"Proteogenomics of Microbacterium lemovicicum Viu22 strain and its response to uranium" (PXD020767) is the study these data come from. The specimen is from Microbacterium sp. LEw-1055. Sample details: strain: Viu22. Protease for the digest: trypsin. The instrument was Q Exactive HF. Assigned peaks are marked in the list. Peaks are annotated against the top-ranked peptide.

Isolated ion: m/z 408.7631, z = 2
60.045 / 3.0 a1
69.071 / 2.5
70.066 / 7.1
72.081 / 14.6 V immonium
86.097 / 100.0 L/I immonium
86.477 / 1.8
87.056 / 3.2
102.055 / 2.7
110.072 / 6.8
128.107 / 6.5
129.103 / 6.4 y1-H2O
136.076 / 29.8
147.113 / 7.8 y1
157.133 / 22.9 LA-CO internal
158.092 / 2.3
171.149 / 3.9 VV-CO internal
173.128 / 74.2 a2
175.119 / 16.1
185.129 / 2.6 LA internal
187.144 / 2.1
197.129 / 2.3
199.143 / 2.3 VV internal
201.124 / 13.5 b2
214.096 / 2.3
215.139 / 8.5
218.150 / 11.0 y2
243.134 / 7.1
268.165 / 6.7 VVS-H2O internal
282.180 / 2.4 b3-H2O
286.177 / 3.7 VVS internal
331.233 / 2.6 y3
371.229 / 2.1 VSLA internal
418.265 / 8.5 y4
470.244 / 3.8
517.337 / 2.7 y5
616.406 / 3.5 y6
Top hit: SIVVSLAK [99%]
Molecular formula: C37H69N9O11
Monoisotopic mass: 815.5117 Da
Precursor mass error: -0.0 ppm
Matched intensity: 74%
Bond coverage: 6 of 7
Observed mass: 815.512 Da
Order taken from the database: S1-I2